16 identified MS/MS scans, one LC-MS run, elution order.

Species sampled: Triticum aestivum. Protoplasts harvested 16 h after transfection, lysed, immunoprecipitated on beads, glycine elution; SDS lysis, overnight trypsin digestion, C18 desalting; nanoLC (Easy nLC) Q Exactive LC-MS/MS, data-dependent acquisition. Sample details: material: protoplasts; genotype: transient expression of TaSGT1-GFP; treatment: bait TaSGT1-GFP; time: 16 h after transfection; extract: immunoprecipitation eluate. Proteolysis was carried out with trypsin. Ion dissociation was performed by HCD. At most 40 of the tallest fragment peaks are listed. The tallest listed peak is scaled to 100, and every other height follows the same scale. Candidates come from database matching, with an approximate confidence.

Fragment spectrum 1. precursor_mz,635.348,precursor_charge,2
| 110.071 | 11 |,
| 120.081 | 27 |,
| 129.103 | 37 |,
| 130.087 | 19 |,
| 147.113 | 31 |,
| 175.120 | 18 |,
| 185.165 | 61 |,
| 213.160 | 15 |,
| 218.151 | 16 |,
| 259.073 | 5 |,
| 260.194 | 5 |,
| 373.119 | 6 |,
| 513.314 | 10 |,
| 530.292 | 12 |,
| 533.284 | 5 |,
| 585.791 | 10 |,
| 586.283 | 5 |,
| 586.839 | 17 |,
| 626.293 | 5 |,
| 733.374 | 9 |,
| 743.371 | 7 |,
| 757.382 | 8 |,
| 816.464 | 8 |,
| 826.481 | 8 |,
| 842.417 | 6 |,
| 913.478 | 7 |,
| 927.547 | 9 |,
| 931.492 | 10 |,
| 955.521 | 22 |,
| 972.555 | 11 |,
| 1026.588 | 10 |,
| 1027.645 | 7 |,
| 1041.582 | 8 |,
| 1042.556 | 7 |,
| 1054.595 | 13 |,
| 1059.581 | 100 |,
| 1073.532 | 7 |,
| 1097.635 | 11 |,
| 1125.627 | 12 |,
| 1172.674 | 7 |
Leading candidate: ITVRGDDGPLAR
Match confidence: 0.90
Molecular formula: C53H92N18O18
Explained intensity: 7%
Bonds covered: 3 of 11
Residues the ladder does not order: I1-G5, G8-A11
Assignments: 175.120 = y1; 513.314 = y5; 743.371 = y7; 757.382 = b7

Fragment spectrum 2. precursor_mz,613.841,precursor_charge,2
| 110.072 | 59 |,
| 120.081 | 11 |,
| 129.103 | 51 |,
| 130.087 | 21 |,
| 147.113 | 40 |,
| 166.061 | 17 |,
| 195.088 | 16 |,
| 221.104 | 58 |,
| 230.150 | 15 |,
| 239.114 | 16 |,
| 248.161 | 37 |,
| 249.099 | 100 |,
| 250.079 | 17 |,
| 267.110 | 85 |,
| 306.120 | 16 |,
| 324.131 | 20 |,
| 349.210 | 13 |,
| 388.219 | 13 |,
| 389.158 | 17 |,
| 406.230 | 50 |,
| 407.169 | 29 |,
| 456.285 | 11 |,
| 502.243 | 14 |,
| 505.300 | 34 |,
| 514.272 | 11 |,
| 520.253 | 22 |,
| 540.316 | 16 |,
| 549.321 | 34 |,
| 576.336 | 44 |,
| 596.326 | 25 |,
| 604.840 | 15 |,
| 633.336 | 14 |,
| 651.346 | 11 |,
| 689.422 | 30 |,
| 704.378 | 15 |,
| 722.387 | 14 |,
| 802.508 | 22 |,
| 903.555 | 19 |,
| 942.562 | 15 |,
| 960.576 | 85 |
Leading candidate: EHGTLLAVGTTK
Match confidence: 0.99
Molecular formula: C53H91N15O18
Explained intensity: 84%
Bonds covered: 11 of 11
Residues the ladder does not order: none
Assignments: 110.072 = H immonium; 129.103 = y1-H2O; 130.087 = y1-NH3; 147.113 = y1; 195.088 = internal-HG; 230.150 = y2-H2O; 239.114 = a2; 248.161 = y2; 249.099 = b2-H2O; 267.110 = b2; 306.120 = b3-H2O; 324.131 = b3; 349.210 = y3; 388.219 = y4-H2O; 406.230 = y4; 407.169 = b4-H2O; 505.300 = y5; 520.253 = b5-H2O; 540.316 = y11-H2O²⁺; 549.321 = y11²⁺; 576.336 = y6; 604.840 = prec-H2O²⁺; 633.336 = b6-H2O; 651.346 = b6; 689.422 = y7; 704.378 = b7-H2O; 722.387 = b7; 802.508 = y8; 903.555 = y9; 942.562 = y10-H2O; 960.576 = y10

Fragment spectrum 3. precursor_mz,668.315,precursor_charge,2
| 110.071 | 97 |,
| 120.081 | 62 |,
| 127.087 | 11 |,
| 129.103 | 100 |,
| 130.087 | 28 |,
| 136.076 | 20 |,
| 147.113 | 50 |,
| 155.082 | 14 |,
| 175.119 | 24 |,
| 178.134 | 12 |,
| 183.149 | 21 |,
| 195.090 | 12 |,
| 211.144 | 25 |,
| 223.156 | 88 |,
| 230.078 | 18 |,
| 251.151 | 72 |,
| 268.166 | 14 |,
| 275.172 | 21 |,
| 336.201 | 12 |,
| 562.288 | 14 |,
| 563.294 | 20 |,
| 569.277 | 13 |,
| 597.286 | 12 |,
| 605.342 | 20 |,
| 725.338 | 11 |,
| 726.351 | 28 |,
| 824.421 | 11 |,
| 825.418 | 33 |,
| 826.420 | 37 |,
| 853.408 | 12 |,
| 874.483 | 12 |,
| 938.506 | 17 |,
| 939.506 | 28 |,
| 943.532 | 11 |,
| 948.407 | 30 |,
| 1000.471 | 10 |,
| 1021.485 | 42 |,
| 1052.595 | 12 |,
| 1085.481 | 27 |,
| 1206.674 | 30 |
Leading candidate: HLPM(ox)YDELSSK
Match confidence: 0.90
Molecular formula: C58H90N14O20S
Explained intensity: 48%
Bonds covered: 3 of 10
Residues the ladder does not order: H1-L2, P3-D6, E7-S10
Assignments: 110.071 = H immonium; 129.103 = y1-H2O; 130.087 = y1-NH3; 136.076 = Y immonium; 147.113 = y1; 223.156 = a2; 251.151 = b2; 563.294 = y5; 1021.485 = y9-CH4SO; 1085.481 = y9

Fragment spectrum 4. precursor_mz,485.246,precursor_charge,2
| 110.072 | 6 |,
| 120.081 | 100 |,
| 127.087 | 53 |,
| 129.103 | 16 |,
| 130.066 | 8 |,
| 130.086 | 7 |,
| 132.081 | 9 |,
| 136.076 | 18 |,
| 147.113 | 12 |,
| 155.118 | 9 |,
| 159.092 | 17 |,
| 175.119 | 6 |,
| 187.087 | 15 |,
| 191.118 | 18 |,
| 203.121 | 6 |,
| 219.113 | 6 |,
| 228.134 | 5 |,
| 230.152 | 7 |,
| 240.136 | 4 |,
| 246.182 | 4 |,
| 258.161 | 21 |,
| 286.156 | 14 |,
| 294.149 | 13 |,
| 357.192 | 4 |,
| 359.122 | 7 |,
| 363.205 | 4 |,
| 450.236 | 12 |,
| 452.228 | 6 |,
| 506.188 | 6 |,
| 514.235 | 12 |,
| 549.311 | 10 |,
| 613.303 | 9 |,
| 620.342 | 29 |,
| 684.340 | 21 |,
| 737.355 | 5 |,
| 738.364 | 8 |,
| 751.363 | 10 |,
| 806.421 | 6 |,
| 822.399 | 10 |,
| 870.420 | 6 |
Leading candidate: VWAVGYM(ox)K
Match confidence: 0.99
Molecular formula: C46H68N10O11S
Explained intensity: 42%
Bonds covered: 6 of 7
Residues the ladder does not order: G5-Y6
Assignments: 129.103 = y1-H2O; 130.086 = y1-NH3; 136.076 = Y immonium; 147.113 = y1; 159.092 = W immonium; 228.134 = internal-AVG; 230.152 = y2-CH4SO; 258.161 = a2; 286.156 = b2; 294.149 = y2; 357.192 = b3; 450.236 = y4-CH4SO; 514.235 = y4; 613.303 = y5; 620.342 = y6-CH4SO; 684.340 = y6; 806.421 = y7-CH4SO; 870.420 = y7

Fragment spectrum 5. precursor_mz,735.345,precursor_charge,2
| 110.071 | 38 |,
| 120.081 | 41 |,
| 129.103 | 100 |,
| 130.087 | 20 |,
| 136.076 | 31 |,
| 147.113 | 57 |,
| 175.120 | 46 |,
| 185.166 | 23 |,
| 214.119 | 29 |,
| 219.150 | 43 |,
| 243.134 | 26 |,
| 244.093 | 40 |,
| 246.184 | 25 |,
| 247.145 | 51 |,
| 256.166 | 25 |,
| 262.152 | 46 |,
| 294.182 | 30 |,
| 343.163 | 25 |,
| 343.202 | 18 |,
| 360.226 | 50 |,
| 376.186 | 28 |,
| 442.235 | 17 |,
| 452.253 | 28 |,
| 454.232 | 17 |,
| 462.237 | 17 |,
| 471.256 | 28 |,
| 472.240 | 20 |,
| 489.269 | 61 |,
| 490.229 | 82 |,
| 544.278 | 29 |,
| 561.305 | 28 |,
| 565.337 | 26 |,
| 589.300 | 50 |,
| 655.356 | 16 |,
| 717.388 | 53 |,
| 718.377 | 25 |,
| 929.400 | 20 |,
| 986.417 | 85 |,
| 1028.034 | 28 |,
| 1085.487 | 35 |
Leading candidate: AALEVGSSYASGDSR
Match confidence: 0.90
Molecular formula: C60H96N18O25
Explained intensity: 20%
Bonds covered: 6 of 14
Residues the ladder does not order: A1-L3, S7-D13
Assignments: 136.076 = Y immonium; 175.120 = y1; 256.166 = b3; 262.152 = y2; 929.400 = y9; 986.417 = y10; 1085.487 = y11

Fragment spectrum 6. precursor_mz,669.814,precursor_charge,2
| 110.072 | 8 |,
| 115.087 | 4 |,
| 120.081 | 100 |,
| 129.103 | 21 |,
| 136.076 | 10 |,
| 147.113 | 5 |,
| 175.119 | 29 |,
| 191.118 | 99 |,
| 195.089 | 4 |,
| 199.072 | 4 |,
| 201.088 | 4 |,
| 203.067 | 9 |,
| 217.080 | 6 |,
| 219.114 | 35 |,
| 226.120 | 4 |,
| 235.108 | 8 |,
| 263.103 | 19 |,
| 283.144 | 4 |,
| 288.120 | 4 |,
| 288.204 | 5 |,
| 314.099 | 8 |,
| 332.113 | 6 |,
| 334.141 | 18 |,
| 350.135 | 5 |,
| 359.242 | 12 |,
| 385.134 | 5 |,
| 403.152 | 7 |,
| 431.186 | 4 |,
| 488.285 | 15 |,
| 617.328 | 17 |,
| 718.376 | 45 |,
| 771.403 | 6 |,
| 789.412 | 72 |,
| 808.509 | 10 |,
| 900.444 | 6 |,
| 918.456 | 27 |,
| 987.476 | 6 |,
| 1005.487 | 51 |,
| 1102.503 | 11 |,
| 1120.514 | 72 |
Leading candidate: AFDSEATEEALR
Match confidence: 0.99
Molecular formula: C56H87N15O23
Explained intensity: 88%
Bonds covered: 10 of 11
Residues the ladder does not order: A1-F2
Assignments: 120.081 = F immonium; 175.119 = y1; 191.118 = a2; 201.088 = internal-EA; 203.067 = internal-DS; 219.114 = b2; 235.108 = internal-FD-CO; 263.103 = internal-FD; 288.120 = internal-SEA; 288.204 = y2; 314.099 = internal-DSE-H2O; 332.113 = internal-DSE; 334.141 = b3; 350.135 = internal-FDS; 359.242 = y3; 488.285 = y4; 617.328 = y5; 718.376 = y6; 771.403 = y7-H2O; 789.412 = y7; 900.444 = y8-H2O; 918.456 = y8; 987.476 = y9-H2O; 1005.487 = y9; 1102.503 = y10-H2O; 1120.514 = y10

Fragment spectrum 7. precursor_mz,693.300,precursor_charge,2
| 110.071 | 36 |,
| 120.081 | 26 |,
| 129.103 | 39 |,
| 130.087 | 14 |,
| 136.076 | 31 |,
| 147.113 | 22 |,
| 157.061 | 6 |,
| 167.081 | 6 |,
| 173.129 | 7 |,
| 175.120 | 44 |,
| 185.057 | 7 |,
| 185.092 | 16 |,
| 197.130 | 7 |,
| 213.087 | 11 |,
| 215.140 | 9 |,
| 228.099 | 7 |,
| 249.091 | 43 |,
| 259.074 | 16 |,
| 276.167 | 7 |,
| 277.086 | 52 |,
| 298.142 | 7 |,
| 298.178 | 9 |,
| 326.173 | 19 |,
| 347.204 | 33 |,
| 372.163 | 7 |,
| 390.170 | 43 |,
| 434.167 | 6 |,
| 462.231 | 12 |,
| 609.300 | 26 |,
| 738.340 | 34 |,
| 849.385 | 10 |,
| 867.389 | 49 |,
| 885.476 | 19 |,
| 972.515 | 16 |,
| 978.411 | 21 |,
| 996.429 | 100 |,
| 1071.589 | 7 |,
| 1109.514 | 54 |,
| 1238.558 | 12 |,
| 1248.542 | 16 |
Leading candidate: M(ox)EIEEEFDATR
Match confidence: 0.99
Molecular formula: C57H88N14O24S
Explained intensity: 67%
Bonds covered: 10 of 10
Residues the ladder does not order: none
Assignments: 120.081 = F immonium; 175.120 = y1; 213.087 = b2-CH4SO; 249.091 = a2; 259.074 = b2-H2O; 276.167 = y2; 277.086 = b2; 326.173 = b3-CH4SO; 347.204 = y3; 372.163 = b3-H2O; 390.170 = b3; 462.231 = y4; 609.300 = y5; 738.340 = y6; 867.389 = y7; 978.411 = y8-H2O; 996.429 = y8; 1109.514 = y9; 1238.558 = y10

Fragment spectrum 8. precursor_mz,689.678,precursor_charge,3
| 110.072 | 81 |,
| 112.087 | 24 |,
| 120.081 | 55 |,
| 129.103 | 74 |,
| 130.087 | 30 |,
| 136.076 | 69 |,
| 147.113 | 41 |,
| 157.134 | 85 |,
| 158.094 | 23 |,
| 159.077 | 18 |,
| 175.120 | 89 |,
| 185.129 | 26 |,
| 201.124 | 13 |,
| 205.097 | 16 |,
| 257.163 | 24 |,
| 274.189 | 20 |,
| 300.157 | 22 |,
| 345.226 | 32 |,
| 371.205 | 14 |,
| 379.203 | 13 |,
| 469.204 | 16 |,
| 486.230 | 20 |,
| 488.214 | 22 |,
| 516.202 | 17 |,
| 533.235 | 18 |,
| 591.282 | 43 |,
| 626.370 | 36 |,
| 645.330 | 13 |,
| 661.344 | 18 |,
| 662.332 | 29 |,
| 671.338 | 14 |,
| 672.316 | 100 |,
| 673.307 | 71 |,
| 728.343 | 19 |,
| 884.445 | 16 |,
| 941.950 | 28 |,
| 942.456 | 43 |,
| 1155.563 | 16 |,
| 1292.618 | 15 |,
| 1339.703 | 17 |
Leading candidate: ALDINERELGLDHPDTMK
Match confidence: 0.90
Molecular formula: C87H143N25O31S
Explained intensity: 43%
Bonds covered: 6 of 17
Residues the ladder does not order: A1-L2, I4-D12, P14-D15, T16-M17
Assignments: 110.072 = H immonium; 112.087 = R-NH3 immonium; 129.103 = y1-H2O; 130.087 = y1-NH3; 147.113 = y1; 157.134 = a2; 185.129 = b2; 300.157 = b3; 379.203 = y3; 591.282 = y5; 661.344 = b12-H2O²⁺; 728.343 = y6; 884.445 = y15²⁺; 941.950 = y16²⁺; 942.456 = y16²⁺ isotope; 1339.703 = b12

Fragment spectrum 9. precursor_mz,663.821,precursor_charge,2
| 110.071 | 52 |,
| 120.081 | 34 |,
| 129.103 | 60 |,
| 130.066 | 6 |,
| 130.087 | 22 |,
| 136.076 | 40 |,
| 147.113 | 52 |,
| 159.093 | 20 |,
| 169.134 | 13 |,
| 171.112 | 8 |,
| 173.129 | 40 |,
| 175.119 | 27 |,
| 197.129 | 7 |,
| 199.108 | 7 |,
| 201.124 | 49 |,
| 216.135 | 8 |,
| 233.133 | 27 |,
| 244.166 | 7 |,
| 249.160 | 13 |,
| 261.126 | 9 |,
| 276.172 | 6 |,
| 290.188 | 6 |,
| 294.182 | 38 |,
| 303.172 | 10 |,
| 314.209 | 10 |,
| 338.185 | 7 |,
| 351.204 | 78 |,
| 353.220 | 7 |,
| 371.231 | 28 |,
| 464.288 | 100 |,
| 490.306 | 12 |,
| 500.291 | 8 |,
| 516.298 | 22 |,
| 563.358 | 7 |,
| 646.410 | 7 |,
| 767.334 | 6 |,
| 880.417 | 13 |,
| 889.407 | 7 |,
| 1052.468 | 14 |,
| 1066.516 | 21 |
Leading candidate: M(ox)ISVLEDNFSR
Match confidence: 0.90
Molecular formula: C56H91N15O20S
Explained intensity: 16%
Bonds covered: 4 of 10
Residues the ladder does not order: M1-I2, S3-V4, E6-S10
Assignments: 120.081 = F immonium; 175.119 = y1; 197.129 = b2-CH4SO; 233.133 = a2; 261.126 = b2; 767.334 = y6; 880.417 = y7; 1066.516 = y9

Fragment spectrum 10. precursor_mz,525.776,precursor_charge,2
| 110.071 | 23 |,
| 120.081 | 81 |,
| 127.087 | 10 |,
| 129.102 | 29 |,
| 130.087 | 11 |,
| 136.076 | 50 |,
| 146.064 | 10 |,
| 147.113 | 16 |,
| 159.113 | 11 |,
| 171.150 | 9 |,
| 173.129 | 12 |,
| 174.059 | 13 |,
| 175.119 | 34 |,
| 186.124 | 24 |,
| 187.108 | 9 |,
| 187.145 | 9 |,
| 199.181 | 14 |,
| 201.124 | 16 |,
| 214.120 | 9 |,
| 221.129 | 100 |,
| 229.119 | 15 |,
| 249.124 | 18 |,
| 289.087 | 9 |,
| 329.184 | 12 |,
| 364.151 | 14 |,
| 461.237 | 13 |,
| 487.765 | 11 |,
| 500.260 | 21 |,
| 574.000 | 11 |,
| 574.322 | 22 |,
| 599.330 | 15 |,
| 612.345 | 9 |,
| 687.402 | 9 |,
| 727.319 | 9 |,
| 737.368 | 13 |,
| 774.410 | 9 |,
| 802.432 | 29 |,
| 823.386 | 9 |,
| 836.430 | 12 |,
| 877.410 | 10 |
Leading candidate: TFDILDQAK
Match confidence: 0.99
Molecular formula: C47H75N11O16
Explained intensity: 51%
Bonds covered: 5 of 8
Residues the ladder does not order: T1-F2, D6-A8
Assignments: 120.081 = F immonium; 129.102 = y1-H2O; 130.087 = y1-NH3; 147.113 = y1; 201.124 = y2-NH3; 221.129 = a2; 229.119 = internal-DI; 249.124 = b2; 329.184 = y3-NH3; 364.151 = b3; 461.237 = y4; 574.322 = y5; 687.402 = y6; 802.432 = y7

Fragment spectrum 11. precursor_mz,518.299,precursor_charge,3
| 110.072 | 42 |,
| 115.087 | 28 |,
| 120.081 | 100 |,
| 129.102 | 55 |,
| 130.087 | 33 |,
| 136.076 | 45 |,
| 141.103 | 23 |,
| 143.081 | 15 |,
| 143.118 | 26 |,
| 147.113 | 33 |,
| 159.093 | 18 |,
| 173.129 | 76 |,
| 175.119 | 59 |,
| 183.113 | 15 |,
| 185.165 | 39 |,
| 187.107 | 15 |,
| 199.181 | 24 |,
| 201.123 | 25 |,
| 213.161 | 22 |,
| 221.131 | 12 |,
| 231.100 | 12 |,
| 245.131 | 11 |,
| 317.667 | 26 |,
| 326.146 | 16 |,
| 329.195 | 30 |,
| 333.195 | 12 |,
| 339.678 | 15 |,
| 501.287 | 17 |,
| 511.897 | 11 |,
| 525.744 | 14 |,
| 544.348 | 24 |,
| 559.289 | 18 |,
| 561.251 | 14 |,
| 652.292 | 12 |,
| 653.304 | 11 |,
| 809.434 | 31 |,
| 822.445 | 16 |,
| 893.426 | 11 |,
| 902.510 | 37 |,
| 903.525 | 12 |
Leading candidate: VLSTHLPYSLLPGR
Match confidence: 0.90
Molecular formula: C72H117N19O19
Explained intensity: 27%
Bonds covered: 4 of 13
Protein match: Sulfotransferase (CFC21_106266, A0A9R1MEF7)
Residues the ladder does not order: V1-L2, S3-L6, P7-L11, P12-G13
Assignments: 110.072 = H immonium; 136.076 = Y immonium; 175.119 = y1; 185.165 = a2; 213.161 = b2; 326.146 = internal-STH; 329.195 = y3; 902.510 = y8

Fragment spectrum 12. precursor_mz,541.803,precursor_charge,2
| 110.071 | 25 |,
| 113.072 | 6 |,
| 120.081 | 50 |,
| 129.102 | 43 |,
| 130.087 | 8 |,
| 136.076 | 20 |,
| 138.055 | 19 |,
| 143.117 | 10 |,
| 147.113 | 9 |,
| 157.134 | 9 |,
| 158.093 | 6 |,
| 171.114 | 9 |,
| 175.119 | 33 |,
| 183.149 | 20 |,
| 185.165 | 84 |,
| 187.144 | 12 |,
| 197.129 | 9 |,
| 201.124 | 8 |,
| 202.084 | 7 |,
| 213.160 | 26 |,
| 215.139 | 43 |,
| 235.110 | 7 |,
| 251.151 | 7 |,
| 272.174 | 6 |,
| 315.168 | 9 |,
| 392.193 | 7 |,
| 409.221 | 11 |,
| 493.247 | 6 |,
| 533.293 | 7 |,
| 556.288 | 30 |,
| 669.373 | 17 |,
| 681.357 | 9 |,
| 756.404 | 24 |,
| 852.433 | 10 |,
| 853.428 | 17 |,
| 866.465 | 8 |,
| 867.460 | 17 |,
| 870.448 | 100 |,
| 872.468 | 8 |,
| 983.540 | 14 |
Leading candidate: VINSLFSFR
Match confidence: 0.99
Molecular formula: C51H79N13O13
Explained intensity: 60%
Bonds covered: 7 of 8
Residues the ladder does not order: S7-F8
Assignments: 120.081 = F immonium; 158.093 = y1-NH3; 175.119 = y1; 185.165 = a2; 201.124 = internal-SL; 202.084 = internal-NS; 213.160 = b2; 235.110 = internal-FS; 315.168 = internal-INS; 392.193 = y3-NH3; 409.221 = y3; 533.293 = prec-NH3²⁺; 556.288 = y4; 669.373 = y5; 756.404 = y6; 852.433 = y7-H2O; 853.428 = y7-NH3; 870.448 = y7; 983.540 = y8

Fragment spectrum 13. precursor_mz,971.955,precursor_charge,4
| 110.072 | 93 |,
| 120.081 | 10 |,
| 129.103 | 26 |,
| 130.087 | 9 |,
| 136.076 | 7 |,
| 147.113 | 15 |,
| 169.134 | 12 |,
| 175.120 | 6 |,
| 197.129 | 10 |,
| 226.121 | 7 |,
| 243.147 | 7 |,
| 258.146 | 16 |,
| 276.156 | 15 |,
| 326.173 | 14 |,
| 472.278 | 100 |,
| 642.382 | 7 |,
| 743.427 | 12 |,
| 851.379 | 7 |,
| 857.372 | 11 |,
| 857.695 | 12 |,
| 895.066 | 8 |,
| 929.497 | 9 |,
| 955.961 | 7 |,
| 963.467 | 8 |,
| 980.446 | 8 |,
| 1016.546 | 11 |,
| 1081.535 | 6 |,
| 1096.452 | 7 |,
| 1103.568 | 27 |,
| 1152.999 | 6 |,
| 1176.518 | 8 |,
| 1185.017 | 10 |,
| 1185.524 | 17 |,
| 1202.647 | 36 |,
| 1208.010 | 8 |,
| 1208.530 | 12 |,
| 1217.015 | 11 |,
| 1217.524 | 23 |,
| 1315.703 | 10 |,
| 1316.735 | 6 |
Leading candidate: EM(ox)NKAETESGETGPM(ox)VHESDIQHIVSSWTGIPVEK
Match confidence: 0.90
Molecular formula: C164H258N44O61S2
Explained intensity: 81%
Bonds covered: 14 of 34
Residues the ladder does not order: E1-V16, H17-D20, G30-I31, P32-V33
Assignments: 110.072 = H immonium; 129.103 = y1-H2O; 130.087 = y1-NH3; 147.113 = y1; 169.134 = internal-PV-CO; 197.129 = internal-PV; 243.147 = internal-NK; 258.146 = y2-H2O; 276.156 = y2; 326.173 = internal-PVE; 472.278 = y4; 642.382 = y6; 743.427 = y7; 857.372 = b23³⁺; 895.066 = b24³⁺; 929.497 = y8; 955.961 = prec-CH4SO⁴⁺; 1016.546 = y9; 1081.535 = y19²⁺; 1096.452 = b20²⁺; 1103.568 = y10; 1152.999 = b21²⁺; 1202.647 = y11; 1208.010 = b22-H2O²⁺; 1217.015 = b22²⁺; 1217.524 = b22²⁺ isotope; 1315.703 = y12

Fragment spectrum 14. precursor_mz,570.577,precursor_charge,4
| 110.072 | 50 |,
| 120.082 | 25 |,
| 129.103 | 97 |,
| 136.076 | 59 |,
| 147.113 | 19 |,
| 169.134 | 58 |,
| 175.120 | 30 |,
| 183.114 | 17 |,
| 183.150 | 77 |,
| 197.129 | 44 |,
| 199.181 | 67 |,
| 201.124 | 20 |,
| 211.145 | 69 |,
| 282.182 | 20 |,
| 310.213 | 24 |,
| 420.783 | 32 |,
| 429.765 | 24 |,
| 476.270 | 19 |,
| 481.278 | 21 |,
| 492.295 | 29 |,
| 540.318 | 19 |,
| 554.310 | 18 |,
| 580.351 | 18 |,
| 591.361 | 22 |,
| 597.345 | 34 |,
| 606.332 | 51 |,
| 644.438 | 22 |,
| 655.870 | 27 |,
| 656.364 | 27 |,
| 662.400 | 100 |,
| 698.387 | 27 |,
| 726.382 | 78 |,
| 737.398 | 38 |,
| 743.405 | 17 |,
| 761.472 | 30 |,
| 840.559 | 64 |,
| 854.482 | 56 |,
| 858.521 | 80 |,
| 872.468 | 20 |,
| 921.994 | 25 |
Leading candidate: LLPLVGNVYVPRDELFGHLK
Match confidence: 0.90
Molecular formula: C108H171N27O27
Explained intensity: 36%
Bonds covered: 7 of 19
Residues the ladder does not order: L1-L4, G6-V8, P11-L15, F16-L19
Assignments: 110.072 = H immonium; 120.082 = F immonium; 129.103 = y1-H2O; 136.076 = Y immonium; 147.113 = y1; 199.181 = a2; 201.124 = y5³⁺; 310.213 = internal-PLV; 481.278 = internal-PLVGN; 580.351 = internal-PLVGNV; 606.332 = y10²⁺; 655.870 = y11²⁺; 737.398 = y12²⁺; 872.468 = y15²⁺; 921.994 = y16²⁺

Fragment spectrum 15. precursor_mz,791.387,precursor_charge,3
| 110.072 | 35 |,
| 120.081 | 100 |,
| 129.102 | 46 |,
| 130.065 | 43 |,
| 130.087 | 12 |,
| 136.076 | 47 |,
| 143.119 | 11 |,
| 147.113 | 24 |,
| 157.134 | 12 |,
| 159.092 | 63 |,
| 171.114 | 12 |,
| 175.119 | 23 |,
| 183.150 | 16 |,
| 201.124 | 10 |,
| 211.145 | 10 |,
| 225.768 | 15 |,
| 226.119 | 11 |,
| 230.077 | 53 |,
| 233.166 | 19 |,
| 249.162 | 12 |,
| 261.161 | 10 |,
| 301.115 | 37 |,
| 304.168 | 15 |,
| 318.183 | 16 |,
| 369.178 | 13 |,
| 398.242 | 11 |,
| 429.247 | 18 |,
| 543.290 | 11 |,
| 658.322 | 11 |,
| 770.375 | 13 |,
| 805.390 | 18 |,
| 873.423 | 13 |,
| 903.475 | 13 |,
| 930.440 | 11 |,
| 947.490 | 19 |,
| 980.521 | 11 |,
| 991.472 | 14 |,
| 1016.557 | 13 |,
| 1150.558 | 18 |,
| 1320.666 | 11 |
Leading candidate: ITAHPLENAWTFWFDNPQGK
Match confidence: 0.90
Molecular formula: C112H154N28O30
Explained intensity: 43%
Bonds covered: 7 of 19
Protein match: Eukaryotic translation initiation factor 4E-1 (eIF4E, P29557)
Residues the ladder does not order: I1-A9, W10-F12, P17-G19
Assignments: 110.072 = H immonium; 120.081 = F immonium; 129.102 = y1-H2O; 130.087 = y1-NH3; 147.113 = y1; 159.092 = W immonium; 429.247 = y4; 543.290 = y5; 658.322 = y6; 805.390 = y7; 947.490 = b9; 991.472 = y8

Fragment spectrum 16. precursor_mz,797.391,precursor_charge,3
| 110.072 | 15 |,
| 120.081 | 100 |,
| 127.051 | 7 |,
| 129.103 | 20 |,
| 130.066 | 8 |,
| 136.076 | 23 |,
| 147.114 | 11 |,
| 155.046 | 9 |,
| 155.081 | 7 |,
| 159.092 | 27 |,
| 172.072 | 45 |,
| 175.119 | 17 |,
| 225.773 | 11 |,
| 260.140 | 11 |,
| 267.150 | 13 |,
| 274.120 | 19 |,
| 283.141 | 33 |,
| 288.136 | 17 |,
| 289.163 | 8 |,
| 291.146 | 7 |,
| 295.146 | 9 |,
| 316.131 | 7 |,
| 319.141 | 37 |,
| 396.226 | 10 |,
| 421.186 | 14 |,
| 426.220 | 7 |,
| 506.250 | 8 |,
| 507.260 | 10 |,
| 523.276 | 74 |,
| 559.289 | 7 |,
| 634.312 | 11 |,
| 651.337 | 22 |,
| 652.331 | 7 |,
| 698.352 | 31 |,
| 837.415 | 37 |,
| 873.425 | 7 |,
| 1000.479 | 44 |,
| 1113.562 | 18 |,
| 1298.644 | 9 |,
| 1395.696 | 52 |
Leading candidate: GNFFLTWEPGQLYWQPHNR
Match confidence: 0.90
Molecular formula: C114H152N30O28
Explained intensity: 86%
Bonds covered: 12 of 18
Residues the ladder does not order: G1-N2, F4-E8, G10-Q11
Assignments: 110.072 = H immonium; 120.081 = F immonium; 136.076 = Y immonium; 155.046 = b2-NH3; 155.081 = internal-PG; 159.092 = W immonium; 172.072 = b2; 175.119 = y1; 260.140 = internal-TW-CO; 267.150 = internal-FF-CO; 283.141 = internal-PGQ; 288.136 = internal-TW; 289.163 = y2; 291.146 = a3; 295.146 = internal-FF; 316.131 = internal-WE; 319.141 = b3; 396.226 = internal-PGQL; 426.220 = y3; 506.250 = y4-NH3; 523.276 = y4; 559.289 = internal-PGQLY; 634.312 = y5-NH3; 651.337 = y5; 698.352 = y11²⁺; 837.415 = y6; 1000.479 = y7; 1113.562 = y8; 1298.644 = y10; 1395.696 = y11